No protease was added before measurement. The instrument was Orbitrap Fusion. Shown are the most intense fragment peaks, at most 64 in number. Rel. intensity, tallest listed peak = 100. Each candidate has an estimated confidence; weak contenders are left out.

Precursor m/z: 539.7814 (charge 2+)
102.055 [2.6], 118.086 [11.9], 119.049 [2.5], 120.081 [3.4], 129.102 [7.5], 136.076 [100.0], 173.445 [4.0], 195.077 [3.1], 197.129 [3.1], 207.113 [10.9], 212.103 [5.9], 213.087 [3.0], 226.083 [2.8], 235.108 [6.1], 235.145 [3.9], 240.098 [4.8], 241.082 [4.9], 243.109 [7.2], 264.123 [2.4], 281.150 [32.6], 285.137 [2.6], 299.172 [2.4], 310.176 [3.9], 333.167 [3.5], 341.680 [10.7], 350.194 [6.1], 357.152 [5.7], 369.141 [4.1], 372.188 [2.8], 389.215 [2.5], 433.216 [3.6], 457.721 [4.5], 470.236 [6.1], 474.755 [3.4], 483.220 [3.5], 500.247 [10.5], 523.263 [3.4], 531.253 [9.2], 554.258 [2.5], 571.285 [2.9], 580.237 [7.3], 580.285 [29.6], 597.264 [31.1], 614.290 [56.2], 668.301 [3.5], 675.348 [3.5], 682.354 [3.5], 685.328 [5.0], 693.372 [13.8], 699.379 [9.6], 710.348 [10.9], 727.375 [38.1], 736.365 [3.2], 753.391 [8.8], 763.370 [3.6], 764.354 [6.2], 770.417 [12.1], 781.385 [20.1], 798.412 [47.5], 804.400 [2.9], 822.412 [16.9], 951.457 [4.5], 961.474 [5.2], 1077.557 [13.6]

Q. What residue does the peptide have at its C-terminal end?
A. Valine (V).

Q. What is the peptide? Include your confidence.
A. KENQNIAYV
Confidence in the match: 0.99

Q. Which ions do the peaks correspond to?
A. immonium E = 102.06 | y1+ = 118.09 | immonium Y = 136.08 | internal-AY-CO = 207.11 | internal-AY = 235.11 | internal-NQ = 243.11 | y2+ = 281.15 | internal-NIA = 299.17 | internal-NQN = 357.15 | b3+ = 372.19 | internal-NQNI = 470.24 | b4-NH3+ = 483.22 | b4+ = 500.25 | b5-NH3+ = 597.26 | b5+ = 614.29 | a6+ = 699.38 | b6-NH3+ = 710.35 | b6+ = 727.38 | a7+ = 770.42 | b7-NH3+ = 781.39 | b7+ = 798.41 | b8+ = 961.47

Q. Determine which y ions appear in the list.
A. y1 and y2.

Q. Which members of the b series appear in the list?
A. b3, b4, b5, b6, b7 and b8.